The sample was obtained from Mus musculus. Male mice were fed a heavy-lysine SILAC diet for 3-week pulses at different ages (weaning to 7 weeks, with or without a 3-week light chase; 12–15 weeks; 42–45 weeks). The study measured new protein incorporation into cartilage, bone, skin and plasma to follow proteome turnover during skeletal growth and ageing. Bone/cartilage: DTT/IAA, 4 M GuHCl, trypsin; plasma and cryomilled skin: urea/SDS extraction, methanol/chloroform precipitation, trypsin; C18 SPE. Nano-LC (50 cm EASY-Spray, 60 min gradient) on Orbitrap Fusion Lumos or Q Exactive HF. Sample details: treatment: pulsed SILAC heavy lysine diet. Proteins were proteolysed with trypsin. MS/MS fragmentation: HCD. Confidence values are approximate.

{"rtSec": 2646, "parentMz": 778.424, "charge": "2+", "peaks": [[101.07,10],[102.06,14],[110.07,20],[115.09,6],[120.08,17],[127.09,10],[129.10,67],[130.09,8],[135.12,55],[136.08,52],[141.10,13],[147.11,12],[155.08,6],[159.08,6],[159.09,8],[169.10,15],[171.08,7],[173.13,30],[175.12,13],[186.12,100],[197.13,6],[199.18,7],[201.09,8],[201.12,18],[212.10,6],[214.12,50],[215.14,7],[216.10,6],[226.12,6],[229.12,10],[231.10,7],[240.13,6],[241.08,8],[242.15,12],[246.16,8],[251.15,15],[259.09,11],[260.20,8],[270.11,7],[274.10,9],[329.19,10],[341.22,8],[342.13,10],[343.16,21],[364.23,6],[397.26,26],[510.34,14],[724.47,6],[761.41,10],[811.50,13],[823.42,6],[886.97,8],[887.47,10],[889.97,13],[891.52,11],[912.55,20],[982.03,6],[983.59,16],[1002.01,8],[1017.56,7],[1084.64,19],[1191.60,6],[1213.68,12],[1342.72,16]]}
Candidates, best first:
#1 NVEETATSTILHIK	secure, 99%
Mods: none | Calculated mass: 1554.8253 Da | Bond coverage: 11 of 13 | Taxon: Mus musculus | Measured neutral mass: 1554.833 Da | Cleavage: one end was not made by the enzyme | Stretches of unproven order: N1-V2, T9-I10
Fragment assignments: y1 147.11, y2 260.20, y3 397.26, y4 510.34, y6 724.47, y7 811.50, y8 912.55, y9 983.59, y10 1084.64, y11 1213.68, y12 1342.72, b2 214.12, b3 343.16, y1-18 129.10, y1-17 130.09, a2 186.12, internal ILH 364.23, immonium E 102.06, immonium H 110.07